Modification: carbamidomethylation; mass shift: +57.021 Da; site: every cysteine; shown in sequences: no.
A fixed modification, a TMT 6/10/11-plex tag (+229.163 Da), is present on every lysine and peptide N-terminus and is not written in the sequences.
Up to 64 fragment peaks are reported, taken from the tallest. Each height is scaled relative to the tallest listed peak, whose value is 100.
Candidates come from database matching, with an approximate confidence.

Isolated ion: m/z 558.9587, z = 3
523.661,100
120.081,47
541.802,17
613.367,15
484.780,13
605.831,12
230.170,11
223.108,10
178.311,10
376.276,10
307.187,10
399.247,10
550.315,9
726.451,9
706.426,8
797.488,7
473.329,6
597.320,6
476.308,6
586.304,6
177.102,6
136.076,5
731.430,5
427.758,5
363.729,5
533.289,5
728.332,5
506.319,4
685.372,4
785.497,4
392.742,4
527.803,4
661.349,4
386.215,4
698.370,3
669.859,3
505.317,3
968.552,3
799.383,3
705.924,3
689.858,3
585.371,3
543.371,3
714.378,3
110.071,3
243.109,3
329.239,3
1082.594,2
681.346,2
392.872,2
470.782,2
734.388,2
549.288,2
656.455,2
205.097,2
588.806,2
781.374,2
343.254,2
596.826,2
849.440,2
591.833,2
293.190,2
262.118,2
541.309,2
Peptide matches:
1. VFHLAGNNQQGGFG 99%
Mods: only the fixed ones | Formula: C72[13C]4H112N21[15N]O21 | Monoisotopic mass: 1673.8477 Da | Error: +3.9 ppm | Intensity explained: 48% | Cleavages seen: 12 of 13 | Precursor neutral mass: 1673.854 Da | Specificity: one end was not made by the enzyme
Matched peaks:
- y2, 223.108
- b1, 329.239
- b2, 476.308
- b3, 613.367
- b3++, 307.187
- b4, 726.451
- b4++, 363.729
- b5, 797.488
- b5++, 399.247
- b6++, 427.758
- b7, 968.552
- b7++, 484.780
- b8, 1082.594
- b8++, 541.802
- b9++, 605.831
- b10++, 669.859
- b11++, 698.370
- y2-H2O, 205.097
- y3-H2O, 262.118
- b8-NH3++, 533.289
- b9-H2O++, 596.826
- b9-NH3++, 597.320
- b10-NH3++, 661.349
- b11-NH3++, 689.858
- a3, 585.371
- int. NQ, 243.109
- imm H, 110.071
- imm F, 120.081
- whole tag, 230.170

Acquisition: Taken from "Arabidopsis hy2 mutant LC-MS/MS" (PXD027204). organism=Arabidopsis thaliana. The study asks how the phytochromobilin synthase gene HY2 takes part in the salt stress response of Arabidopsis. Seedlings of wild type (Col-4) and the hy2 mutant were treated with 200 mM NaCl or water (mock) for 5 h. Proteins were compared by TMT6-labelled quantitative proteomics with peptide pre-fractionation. Seedlings lysed in urea/SDS buffer, FASP digestion, TMT6 labelling, offline pre-fractionation on Ultimate 3000, nano-LC-MS/MS on Orbitrap Fusion Lumos with EASY-nLC; Proteome Discoverer 2.1 and Scaffold Q+. The sample: strain: Col-4; material: seedlings; genotype: wild type; medium: half-strength Murashige and Skoog, 1% sucrose, agar; fraction: 5. For digestion, trypsin was used. MS instrument: Orbitrap Fusion Lumos | fragmentation: HCD.